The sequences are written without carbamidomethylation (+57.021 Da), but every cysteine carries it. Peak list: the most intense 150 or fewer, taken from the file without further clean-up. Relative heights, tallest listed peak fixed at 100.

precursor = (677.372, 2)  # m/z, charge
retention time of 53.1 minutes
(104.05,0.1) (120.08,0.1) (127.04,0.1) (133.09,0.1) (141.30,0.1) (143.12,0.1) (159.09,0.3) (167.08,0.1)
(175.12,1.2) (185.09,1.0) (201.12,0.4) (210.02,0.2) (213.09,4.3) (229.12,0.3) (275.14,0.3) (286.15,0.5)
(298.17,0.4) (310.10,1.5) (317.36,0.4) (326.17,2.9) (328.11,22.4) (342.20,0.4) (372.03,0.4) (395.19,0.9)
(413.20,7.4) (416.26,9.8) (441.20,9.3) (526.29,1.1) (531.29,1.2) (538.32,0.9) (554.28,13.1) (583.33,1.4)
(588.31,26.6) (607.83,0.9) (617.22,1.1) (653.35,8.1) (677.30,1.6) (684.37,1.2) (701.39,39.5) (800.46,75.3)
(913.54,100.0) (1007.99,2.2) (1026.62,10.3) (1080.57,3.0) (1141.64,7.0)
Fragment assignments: 175.12 is y1 +R, 416.26 is y3 +LQ, 531.29 is y4 +D, 588.31 is y5 +G, 701.39 is y6 +L, 800.46 is y7 +V, 913.54 is y8 +L, 1026.62 is y9 +I, 1141.64 is y10 +D, 213.09 is b2 +DP, 328.11 is b3 +D, 441.20 is b4 +I, 554.28 is b5 +L, 653.35 is b6 +V, 286.15 is y2-NH3, 684.37 is y6-NH3, 342.20 is y6-H2O++, 310.10 is b3-H2O, 185.09 is a2, 413.20 is a4, 526.29 is a5, 201.12 is int DI-CO, 229.12 is int DI, 326.17 is int PDI, 538.32 is int PDILV
Putative peptide: DPDILVLGDLQR
Probability correct: 99%
Mods: none | Elemental formula: C59H100N16O20 | Bonds covered: 9 of 11 | Protein: Fe3+-siderophore ABC transporter,substrate binding protein (CMN_00335, A0AAI8ZG53) | Position in protein: 274-285 | Order not fixed by the main ion series: D1-P2, L10-Q11

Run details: Organism of origin: Clavibacter nebraskensis NCPPB 2581. Secretomes of a highly aggressive and a weakly aggressive Clavibacter nebraskensis strain were compared after growth in host (corn) and non-host (tomato) xylem sap. The design crosses two strains with two xylem sap media, with biological replicates, analysed by bottom-up proteomics. Sample details: material: bacterial secretome; strain: DOAB232 (weakly aggressive); medium: tomato xylem sap (non-host). Proteolysis was carried out with trypsin. MS used: Q Exactive.